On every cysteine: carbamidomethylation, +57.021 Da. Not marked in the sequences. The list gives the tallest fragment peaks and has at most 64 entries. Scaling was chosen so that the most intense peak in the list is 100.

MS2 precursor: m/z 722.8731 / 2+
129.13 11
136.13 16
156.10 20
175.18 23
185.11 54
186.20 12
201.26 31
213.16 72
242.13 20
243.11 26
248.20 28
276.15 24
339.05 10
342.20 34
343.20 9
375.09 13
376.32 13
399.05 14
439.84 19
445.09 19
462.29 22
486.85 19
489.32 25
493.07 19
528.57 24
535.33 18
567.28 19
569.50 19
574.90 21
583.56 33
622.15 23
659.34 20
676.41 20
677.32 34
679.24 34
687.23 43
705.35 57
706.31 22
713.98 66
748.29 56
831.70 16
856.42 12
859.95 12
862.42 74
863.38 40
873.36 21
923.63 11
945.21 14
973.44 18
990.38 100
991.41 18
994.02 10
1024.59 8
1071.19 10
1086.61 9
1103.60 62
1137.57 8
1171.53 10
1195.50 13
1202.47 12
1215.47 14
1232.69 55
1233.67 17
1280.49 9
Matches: {"VLELQNANTGETR": "99%"}
Mass error: -0.1 ppm | Protein match: Tyrosine-protein phosphatase non-receptor type (ptpn2b, Q803R3) | Neutral mass: 1443.732 Da | Order not shown by the fragments: V1-L2, N8-T9, G10-E11
Peak assignments:
  175.18 y1
  276.15 y2
  462.29 y4
  677.32 y6
  748.29 y7
  862.42 y8
  990.38 y9
  1103.60 y10
  1232.69 y11
  213.16 b2
  342.20 b3
  659.34 y6-H2O
  973.44 y9-NH3
  185.11 a2
  713.98 p-H2O++
  863.38 y8 M+1
  991.41 y9 M+1
  1233.67 y11 M+1

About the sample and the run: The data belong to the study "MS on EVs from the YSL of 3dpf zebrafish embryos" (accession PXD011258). The sample comes from Danio rerio. Sample conditions: material: extracellular vesicles. Digestion of the proteins employed trypsin. Precursors were fragmented using HCD; instrument: LTQ Orbitrap. Fragment tolerance: 0.5 m/z.